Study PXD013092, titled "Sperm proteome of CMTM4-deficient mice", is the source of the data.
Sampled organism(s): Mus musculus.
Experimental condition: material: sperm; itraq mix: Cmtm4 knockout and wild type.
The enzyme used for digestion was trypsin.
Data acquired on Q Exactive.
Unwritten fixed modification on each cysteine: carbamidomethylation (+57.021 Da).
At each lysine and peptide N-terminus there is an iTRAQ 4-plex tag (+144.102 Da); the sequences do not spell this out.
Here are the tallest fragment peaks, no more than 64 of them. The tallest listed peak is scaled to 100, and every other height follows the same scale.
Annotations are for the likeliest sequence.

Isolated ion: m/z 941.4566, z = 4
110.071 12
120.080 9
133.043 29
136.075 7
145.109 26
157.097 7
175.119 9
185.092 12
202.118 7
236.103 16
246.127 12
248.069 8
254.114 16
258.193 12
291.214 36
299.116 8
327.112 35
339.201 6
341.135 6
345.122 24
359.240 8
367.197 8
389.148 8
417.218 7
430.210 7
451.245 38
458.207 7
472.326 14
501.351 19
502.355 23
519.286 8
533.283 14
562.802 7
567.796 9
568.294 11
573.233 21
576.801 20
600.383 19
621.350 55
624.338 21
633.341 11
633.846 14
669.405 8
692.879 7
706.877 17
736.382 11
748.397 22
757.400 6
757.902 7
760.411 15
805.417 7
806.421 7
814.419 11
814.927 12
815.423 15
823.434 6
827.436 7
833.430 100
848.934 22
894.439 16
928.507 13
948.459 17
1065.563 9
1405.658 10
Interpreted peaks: 110.071 (imm H), 120.080 (imm F), 133.043 (imm C(cam)), 145.109 (tag ion), 157.097 (PS-CO internal), 185.092 (PS internal), 248.069 (SC internal), 258.193 (b1), 291.214 (y1), 327.112 (PSC-H2O internal), 345.122 (PSC internal), 359.240 (b2), 389.148 (CLD internal), 417.218 (y6²⁺), 451.245 (y2), 458.207 (CLPS internal), 472.326 (b3), 533.283 (b8²⁺), 567.796 (b9-H2O²⁺), 568.294 (b9-NH3²⁺), 573.233 (PSCLD internal), 576.801 (b9²⁺), 600.383 (b4), 621.350 (y4), 624.338 (b10-H2O²⁺), 633.341 (b10²⁺), 633.846 (b10²⁺ 13C), 706.877 (b11²⁺), 736.382 (y5), 748.397 (b12-H2O²⁺), 757.400 (b12²⁺), 757.902 (b12²⁺ 13C), 760.411 (b5), 805.417 (b13-H2O²⁺), 814.419 (b13²⁺), 814.927 (b13²⁺ 13C), 815.423 (y6-H2O), 833.430 (y6), 894.439 (b14²⁺), 928.507 (b7), 948.459 (y7), 1065.563 (b8), 1405.658 (y11)
Ranking:
1. ITLQCPAHSLFTNCLPSCLPSCLDPDGLCK	0.99
Modifications: only the fixed ones
Formula: C155[13C]6H260N42[15N]2O49S5
Calculated monoisotopic mass: 3761.7951 Da
Mass error: +0.6 ppm
Explained intensity: 78%
Cleavages seen: 20 of 29
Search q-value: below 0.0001
Observed mass: 3761.797 Da
Order not fixed by the main ion series: P6-A7, L15-L19, P20-L23, G27-L28